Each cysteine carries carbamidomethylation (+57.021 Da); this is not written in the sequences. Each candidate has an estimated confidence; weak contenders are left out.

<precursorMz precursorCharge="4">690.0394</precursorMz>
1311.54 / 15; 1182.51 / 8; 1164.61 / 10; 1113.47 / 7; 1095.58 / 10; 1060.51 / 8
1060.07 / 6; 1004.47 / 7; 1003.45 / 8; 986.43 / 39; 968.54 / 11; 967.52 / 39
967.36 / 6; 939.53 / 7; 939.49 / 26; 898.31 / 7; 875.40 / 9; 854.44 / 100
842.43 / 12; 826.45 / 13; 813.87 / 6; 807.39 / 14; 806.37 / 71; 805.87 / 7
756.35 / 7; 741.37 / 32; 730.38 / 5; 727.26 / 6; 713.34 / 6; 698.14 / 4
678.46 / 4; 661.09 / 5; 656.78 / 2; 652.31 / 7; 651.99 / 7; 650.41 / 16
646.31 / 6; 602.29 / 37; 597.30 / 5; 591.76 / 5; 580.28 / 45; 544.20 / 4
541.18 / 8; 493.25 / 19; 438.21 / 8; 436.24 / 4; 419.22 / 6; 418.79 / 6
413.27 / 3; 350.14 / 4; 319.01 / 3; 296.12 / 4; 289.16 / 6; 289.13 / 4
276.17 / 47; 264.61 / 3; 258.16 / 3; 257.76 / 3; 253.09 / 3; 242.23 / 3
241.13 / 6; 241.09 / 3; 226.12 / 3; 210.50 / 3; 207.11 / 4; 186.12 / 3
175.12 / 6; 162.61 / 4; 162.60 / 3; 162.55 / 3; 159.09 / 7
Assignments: 175.12 y1 +R | 276.17 y2 +T | 602.29 y5 +PND | 730.38 y6 +K | 1182.51 y9 +YEC | 591.76 y9++ | 1311.54 y10 +E | 756.35 y12++ +SI | 253.09 b2 +DH | 541.18 b4 +CQ | 727.26 b5 +W | 898.31 b7 +GN | 258.16 y2-H2O | 967.36 b8-H2O | 159.09 imm W
Sequence: DHCQWGNSFNSIEYECKPNDTR
Probability correct: 99%
Mods: only the fixed ones
Elemental formula: C115H165N35O41S2
Monoisotopic mass: 2756.1344 Da
Precursor mass error: -2.1 ppm
Bond coverage: 11 of 21
Neutral mass: 2756.128 Da

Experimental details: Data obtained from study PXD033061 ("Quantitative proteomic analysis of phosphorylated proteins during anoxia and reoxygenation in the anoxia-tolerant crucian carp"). The sample derives from Carassius carassius. The protease used was trypsin. The instrument was Q Exactive.